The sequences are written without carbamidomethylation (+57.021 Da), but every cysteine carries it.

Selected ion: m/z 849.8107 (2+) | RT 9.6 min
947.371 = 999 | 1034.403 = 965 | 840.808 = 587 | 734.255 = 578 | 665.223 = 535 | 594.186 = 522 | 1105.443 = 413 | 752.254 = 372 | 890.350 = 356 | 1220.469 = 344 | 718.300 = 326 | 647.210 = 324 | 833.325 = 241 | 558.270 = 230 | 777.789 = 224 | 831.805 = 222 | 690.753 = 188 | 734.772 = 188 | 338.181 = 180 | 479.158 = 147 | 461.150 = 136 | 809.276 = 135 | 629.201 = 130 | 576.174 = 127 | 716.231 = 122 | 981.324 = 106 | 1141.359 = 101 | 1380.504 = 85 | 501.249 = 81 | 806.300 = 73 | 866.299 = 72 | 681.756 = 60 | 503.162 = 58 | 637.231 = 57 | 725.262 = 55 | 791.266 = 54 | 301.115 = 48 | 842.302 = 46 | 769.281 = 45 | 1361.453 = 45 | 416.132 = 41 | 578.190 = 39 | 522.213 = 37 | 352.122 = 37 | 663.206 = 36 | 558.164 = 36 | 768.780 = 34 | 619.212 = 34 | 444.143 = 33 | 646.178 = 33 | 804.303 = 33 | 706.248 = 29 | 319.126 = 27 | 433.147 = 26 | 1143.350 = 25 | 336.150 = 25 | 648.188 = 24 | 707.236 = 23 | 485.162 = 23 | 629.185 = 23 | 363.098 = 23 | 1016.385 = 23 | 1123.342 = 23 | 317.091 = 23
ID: SGSSCDASGGDCGYYR
Estimated confidence: almost certain, 99%
Lower-ranked matches: nothing close
Mods: only the fixed ones
Theoretical neutral mass: 1697.6046 Da
Intensity explained: 81%
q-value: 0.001
Precursor neutral mass: 1697.607 Da
Fragment matches:
947.371 = 999 y8 | 1034.403 = 965 y9 | 840.808 = 587 parent-H2O++ | 734.255 = 578 ? | 665.223 = 535 b7 | 594.186 = 522 b6 | 1105.443 = 413 y10 | 752.254 = 372 b8 | 890.350 = 356 y7 | 1220.469 = 344 y11 | 718.300 = 326 y5 | 647.210 = 324 b7-H2O | 833.325 = 241 y6 | 558.270 = 230 y4 | 777.789 = 224 y14++ | 831.805 = 222 ? | 690.753 = 188 y12++ | 734.772 = 188 ? | 338.181 = 180 y2 | 479.158 = 147 b5 | 461.150 = 136 b5-H2O | 809.276 = 135 b9 | 629.201 = 130 ? | 576.174 = 127 b6-H2O | 716.231 = 122 ? | 981.324 = 106 b11 | 1141.359 = 101 b12 | 1380.504 = 85 y12 | 501.249 = 81 y3 | 806.300 = 73 y15++ | 866.299 = 72 b10 | 681.756 = 60 y12-H2O++ | 503.162 = 58 ? | 637.231 = 57 a7 | 725.262 = 55 y13-H2O++ | 791.266 = 54 b9-H2O | 301.115 = 48 b4-H2O | 842.302 = 46 ? | 769.281 = 45 y14-NH3++ | 1361.453 = 45 b14 | 416.132 = 41 ? | 578.190 = 39 ? | 522.213 = 37 ? | 352.122 = 37 ? | 663.206 = 36 ? | 558.164 = 36 ? | 768.780 = 34 y14-H2O++ | 619.212 = 34 ? | 444.143 = 33 ? | 646.178 = 33 ? | 804.303 = 33 ? | 706.248 = 29 ? | 319.126 = 27 b4 | 433.147 = 26 ? | 1143.350 = 25 ? | 336.150 = 25 ? | 648.188 = 24 ? | 707.236 = 23 ? | 485.162 = 23 ? | 629.185 = 23 ? | 363.098 = 23 internal SCD | 1016.385 = 23 y9-H2O | 1123.342 = 23 b12-H2O | 317.091 = 23 ?

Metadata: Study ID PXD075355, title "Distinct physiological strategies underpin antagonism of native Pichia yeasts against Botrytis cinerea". Species in the dataset: Pichia kudriavzevii and Pichia kluyveri. The sample: material: cells from culture; treatment: mono-culture. The proteins underwent trypsin digestion. Instrument | timsTOF Pro.